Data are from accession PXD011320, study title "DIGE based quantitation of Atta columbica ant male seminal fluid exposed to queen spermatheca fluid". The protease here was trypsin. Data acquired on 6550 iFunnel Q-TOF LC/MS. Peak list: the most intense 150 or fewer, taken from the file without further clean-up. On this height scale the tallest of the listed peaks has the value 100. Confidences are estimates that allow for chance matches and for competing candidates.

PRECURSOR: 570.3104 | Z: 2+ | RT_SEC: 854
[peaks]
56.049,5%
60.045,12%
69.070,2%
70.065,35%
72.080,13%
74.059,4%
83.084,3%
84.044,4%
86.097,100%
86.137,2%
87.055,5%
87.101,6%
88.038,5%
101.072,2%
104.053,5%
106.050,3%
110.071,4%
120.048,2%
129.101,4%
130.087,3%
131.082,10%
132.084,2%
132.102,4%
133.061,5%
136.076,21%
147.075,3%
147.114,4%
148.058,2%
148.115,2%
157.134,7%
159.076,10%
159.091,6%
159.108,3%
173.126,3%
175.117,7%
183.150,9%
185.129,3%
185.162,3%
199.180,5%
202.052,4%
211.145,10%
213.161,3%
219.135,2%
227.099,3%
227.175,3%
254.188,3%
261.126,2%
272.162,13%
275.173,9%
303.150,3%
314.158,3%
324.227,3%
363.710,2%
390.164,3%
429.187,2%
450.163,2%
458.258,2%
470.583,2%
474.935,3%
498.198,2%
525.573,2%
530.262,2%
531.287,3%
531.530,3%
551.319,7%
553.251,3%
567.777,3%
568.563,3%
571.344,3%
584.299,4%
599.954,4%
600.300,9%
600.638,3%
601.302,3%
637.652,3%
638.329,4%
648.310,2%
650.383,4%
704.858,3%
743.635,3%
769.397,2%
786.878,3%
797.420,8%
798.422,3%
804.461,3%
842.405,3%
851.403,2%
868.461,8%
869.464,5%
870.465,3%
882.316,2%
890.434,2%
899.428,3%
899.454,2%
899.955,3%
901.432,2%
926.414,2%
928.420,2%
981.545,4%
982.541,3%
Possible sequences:
1. SALAM[Oxidation]VYLGAK, 0.99
Mods: oxidation on M5 | Formula: C51H86N12O15S | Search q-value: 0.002
Matched peaks:
y1	147.114
y3	275.173
y5	551.319
y6	650.383
y7	797.420
y8	868.461
y9	981.545
b2	159.076
b3	272.162
y1-H2O	129.101
y1-NH3	130.087
y8-CH4SO	804.461
a1	60.045
a2	131.082
internal AL-CO	157.134
internal AL	185.129
imm. V	72.080
imm. L/I	86.097
imm. M	104.053
imm. Y	136.076
imm. L/I iso1	87.101
a2 iso1	132.084
y7 iso1	798.422
y8 iso1	869.464
y8 iso2	870.465
y9 iso1	982.541